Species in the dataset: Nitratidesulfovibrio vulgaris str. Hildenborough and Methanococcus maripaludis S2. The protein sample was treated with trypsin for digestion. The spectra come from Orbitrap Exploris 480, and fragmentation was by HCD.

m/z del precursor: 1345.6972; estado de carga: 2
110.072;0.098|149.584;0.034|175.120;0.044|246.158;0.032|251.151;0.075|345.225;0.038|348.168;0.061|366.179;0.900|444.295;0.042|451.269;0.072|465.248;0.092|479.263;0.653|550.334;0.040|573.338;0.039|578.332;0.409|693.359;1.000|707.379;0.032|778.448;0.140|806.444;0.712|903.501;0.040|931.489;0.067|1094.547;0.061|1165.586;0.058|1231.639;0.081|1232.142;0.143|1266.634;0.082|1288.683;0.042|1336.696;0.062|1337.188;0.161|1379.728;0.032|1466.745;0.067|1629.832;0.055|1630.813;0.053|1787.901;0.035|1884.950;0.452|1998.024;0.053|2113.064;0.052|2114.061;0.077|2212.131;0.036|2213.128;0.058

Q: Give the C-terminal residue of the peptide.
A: R, that is, arginine.

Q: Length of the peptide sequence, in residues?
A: 24 residues.

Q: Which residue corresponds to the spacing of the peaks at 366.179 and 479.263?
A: Spacing 113.084 -> leucine or isoleucine (L/I), residue mass 113.084.

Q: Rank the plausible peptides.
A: DIHIVDLPGTYSLTAYTQEEVVAR (99%)

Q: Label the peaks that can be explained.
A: y1 (175.120), y2 (246.158), y3 (345.225), y4 (444.295), y5 (573.338), y8 (931.489), y9 (1094.547), y10 (1165.586), y11 (1266.634), y12 (1379.728), y13 (1466.745), y14 (1629.832), y16 (1787.901), y17 (1884.950), y18 (1998.024), y19 (2113.064), y20 (2212.131), y22(2+) (1231.639), b3 (366.179), b4 (479.263), b5 (578.332), b6 (693.359), b7 (806.444), b8 (903.501), b3-H2O (348.168), a4 (451.269), a5 (550.334), a7 (778.448), precursor-H2O(2+) (1336.696), precursor-NH3(2+) (1337.188), internal IH (251.151), internal HIVD (465.248), imm H (110.072), y22(2+) 13C (1232.142), y19 13C (2114.061), y20 13C (2213.128)

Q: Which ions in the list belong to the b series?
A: b3, b4, b5, b6, b7 and b8.

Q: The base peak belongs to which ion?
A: Assignment for m/z 693.359: b6, i.e. the first 6 residues (DIHIVD), charge 1+.

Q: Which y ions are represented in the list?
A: y1, y2, y3, y4, y5, y8, y9, y10, y11, y12, y13, y14, y16, y17, y18, y19, y20 and y22.